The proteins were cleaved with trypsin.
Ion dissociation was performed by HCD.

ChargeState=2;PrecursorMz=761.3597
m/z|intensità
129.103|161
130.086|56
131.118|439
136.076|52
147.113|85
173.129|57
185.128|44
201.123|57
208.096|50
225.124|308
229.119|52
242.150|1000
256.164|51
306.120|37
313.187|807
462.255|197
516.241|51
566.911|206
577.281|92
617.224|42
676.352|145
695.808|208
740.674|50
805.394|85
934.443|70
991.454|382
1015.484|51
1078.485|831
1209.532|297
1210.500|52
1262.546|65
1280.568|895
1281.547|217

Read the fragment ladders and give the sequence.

The precursor ion at m/z 761.3597 carries charge 2+, so its neutral mass is 1520.705 Da.

The y series is read from the C-terminus and starts from water plus a proton (19.018):
y1 147.113: +128.095 = K
y? 462.255: +315.142 = an unassigned stretch
y? 577.281: +115.026 = D
y? 676.352: +99.071 = V
y? 805.394: +129.042 = E
y? 934.443: +129.049 = E
y? 991.454: +57.011 = G
y? 1078.485: +87.031 = S
y? 1209.532: +131.047 = M
y? 1280.568: +71.036 = A
Between the last y ion and the whole peptide (MH+): 241.14 = perhaps L/I + Q (order unknown)

b ions: N-terminus first, starting mass one proton (1.007):
b2 242.150: +241.143 = perhaps L/I + Q (order unknown)
b3 313.187: +71.037 = A

What the steps support is [241.143]AMSGEEVD[315.142]K; they leave the rest open.

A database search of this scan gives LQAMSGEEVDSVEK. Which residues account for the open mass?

241.143: LQ, 241.143 by calculation
315.142: SVE, 315.143 by calculation
Peptide mass: 1520.703 Da (calculated).

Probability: 99%
Assignments: 129.10 is y1-H2O | 130.09 is y1-NH3 | 147.11 is y1 | 201.12 is int. EV-CO | 225.12 is b2-NH3 | 229.12 is int. EV | 242.15 is b2 | 313.19 is b3 | 462.26 is y4 | 577.28 is y5 | 676.35 is y6 | 695.81 is y13-H2O++ | 805.39 is y7 | 934.44 is y8 | 991.45 is y9 | 1078.49 is y10 | 1209.53 is y11 | 1262.55 is y12-H2O | 1280.57 is y12